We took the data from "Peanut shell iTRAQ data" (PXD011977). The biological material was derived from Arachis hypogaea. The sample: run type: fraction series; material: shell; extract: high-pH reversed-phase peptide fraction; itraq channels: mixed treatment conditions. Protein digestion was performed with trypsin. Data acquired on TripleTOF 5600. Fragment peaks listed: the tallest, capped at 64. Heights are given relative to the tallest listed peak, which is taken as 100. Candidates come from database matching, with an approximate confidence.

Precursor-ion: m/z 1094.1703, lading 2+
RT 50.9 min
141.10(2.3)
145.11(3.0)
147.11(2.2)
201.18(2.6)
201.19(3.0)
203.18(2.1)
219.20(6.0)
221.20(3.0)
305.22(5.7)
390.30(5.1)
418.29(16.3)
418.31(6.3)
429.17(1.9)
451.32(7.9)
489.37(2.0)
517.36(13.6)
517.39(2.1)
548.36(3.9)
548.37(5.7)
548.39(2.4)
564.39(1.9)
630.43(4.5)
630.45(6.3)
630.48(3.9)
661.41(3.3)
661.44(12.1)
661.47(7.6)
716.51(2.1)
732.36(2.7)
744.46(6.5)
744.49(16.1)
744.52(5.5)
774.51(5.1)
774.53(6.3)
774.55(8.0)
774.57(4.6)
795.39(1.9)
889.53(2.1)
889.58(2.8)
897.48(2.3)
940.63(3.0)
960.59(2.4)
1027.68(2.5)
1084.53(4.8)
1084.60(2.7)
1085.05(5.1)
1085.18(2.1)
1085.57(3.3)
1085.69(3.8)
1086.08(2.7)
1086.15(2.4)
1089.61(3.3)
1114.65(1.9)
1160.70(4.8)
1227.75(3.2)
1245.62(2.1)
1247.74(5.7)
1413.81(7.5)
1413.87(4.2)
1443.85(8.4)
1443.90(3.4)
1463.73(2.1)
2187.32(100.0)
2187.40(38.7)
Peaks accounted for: 451.32 -> y1 +K[iTRAQ8plex] | 564.39 -> y2 +L | 661.47 -> y3 +P | 774.53 -> y4 +L | 889.58 -> y5 +D | 960.59 -> y6 +A | 1160.70 -> y8 +SL | 1247.74 -> y9 +S | 1443.85 -> y11 +PV | 418.29 -> b1 +[iTRAQ8plex]-I | 517.36 -> b2 +V | 630.45 -> b3 +L | 744.49 -> b4 +N | 940.63 -> b6 +PV | 1114.65 -> b8 +SS | 1227.75 -> b9 +L | 1413.81 -> b11 +AD | 390.30 -> a1 | 489.37 -> a2 | 1085.18 -> precursor-H2O^2 | 1085.69 -> precursor-H2O^2 iso1
Call: [iTRAQ8plex]-IVLNPVSSLADLPLK[iTRAQ8plex], probability 99%
Modifications: an iTRAQ 8-plex tag on the N-terminus and an iTRAQ 8-plex tag on K15
Calculated mass: 2186.3500 Da
Precursor error: -10.9 ppm
Cleavages seen: 13 of 14
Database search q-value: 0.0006
Observed mass: 2186.326 Da
Residues the ladder does not order: P5-V6